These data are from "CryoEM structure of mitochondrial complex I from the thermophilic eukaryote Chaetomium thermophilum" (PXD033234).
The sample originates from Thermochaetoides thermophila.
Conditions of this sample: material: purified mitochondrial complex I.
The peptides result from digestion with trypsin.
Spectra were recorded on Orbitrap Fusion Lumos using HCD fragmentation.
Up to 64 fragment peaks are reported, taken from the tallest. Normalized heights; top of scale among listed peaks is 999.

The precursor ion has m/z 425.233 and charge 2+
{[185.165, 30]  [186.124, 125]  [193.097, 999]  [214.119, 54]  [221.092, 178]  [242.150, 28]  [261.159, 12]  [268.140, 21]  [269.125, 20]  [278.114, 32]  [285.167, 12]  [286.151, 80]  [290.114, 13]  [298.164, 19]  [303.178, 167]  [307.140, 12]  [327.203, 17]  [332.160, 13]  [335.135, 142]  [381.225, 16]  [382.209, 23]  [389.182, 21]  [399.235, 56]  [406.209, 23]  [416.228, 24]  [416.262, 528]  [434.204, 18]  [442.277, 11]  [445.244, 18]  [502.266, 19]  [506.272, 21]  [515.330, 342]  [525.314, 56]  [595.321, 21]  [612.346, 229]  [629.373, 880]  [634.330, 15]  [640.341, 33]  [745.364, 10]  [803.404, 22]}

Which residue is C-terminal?
Arginine, i.e. R.

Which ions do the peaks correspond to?
186.12: int(NV-CO) | 193.10: a2 | 214.12: int(NV) | 221.09: b2 | 242.15: int(LQ) | 278.11: int(YN) | 285.17: y2-H2O | 286.15: y2-NH3 | 303.18: y2 | 307.14: a3 | 327.20: int(NVL) | 335.14: b3 | 399.24: y3-NH3 | 406.21: a4 | 416.23: precursor-H2O++ | 416.26: y3 | 434.20: b4 | 515.33: y4 | 612.35: y5-NH3 | 629.37: y5

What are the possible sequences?
GYNVLQR 95%

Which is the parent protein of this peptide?
NADH-ubiquinone oxidoreductase 78 kDa subunit, mitochondrial (CTHT_0005960, G0RYA1, Chaetomium thermophilum), residues 524 to 530.

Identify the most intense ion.
m/z 193.097, ion a2, the first 2 residues (GY), charge 1+, minus CO.

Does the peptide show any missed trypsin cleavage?
It has none.